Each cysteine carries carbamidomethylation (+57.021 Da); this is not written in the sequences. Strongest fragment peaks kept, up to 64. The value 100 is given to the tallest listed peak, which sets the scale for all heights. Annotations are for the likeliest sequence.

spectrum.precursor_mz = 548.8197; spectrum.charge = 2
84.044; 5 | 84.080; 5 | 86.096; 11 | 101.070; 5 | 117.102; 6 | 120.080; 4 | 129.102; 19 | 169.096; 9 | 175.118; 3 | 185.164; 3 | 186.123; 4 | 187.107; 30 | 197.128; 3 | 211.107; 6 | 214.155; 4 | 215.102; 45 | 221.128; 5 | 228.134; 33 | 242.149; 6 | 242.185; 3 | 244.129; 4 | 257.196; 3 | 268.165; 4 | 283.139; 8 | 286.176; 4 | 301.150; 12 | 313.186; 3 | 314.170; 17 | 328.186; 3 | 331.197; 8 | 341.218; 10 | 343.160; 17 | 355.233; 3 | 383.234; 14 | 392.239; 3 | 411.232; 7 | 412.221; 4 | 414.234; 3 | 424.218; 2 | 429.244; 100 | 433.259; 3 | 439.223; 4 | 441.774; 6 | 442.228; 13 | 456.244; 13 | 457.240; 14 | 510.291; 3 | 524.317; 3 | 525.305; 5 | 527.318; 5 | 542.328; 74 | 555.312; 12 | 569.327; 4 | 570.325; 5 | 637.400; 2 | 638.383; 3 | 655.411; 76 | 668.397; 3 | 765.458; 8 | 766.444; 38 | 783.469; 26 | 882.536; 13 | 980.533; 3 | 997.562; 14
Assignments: no assignments
Possible identities: none found

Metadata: In terms of species, the sample is from Methanococcus maripaludis. Recorded for this sample: material: Strep-Tactin affinity-purified protein complexes. Digestion of the proteins employed trypsin. Tandem mass spectra were obtained on Orbitrap Fusion Lumos.